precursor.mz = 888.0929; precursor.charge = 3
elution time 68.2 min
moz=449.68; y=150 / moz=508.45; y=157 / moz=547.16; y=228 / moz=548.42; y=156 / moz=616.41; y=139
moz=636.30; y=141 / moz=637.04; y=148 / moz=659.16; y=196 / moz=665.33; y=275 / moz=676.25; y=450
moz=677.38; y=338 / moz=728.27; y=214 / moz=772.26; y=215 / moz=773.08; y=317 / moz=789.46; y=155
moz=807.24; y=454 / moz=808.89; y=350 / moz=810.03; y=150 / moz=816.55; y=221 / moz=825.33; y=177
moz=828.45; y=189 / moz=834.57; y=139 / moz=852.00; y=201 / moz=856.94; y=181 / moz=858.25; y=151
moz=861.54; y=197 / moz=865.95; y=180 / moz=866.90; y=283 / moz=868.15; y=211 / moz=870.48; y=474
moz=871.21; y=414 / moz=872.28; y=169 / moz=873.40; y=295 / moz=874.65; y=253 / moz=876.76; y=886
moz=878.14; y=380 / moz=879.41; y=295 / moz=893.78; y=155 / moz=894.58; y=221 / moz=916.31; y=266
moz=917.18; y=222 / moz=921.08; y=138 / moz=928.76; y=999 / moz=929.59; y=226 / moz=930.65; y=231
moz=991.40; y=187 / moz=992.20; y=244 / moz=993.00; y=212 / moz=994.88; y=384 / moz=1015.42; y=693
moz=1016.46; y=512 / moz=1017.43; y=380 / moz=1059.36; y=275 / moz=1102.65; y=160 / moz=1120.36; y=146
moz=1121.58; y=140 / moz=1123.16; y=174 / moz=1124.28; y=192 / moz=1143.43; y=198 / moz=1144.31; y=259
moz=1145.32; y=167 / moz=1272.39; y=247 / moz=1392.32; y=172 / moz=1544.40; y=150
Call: [+229.1629]-EQGAETAVQQGSGAQLAMEEENR
Chance of being right: 0.90
PTMs: a TMT 6/10/11-plex tag on the N-terminus | Calculated monoisotopic mass: 2661.2503 Da | Cleavages seen: 10 of 22 | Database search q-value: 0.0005 | Neutral mass: 2661.257 Da
Peak identities: b17++ at 928.76, b8 at 1015.42, b8 M+1 at 1016.46, y6 at 807.24, y5 at 676.25, y7 at 878.14, b7 at 916.31, y4 at 547.16, b14++ at 772.26, b9 at 1143.43, y8 at 991.40, b20++ at 1123.16

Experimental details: Species in the dataset: Homo sapiens and Mus musculus. The sample: material: hippocampus; tmt channels: Ubqln2 knockout and wild type littermates mixed; method: TMT10-plex SPS-MS3, Orbitrap Fusion; fraction: 4. Digested with trypsin. Note that fragmentation was by CID. Fragment m/z values are accurate only to about 0.5.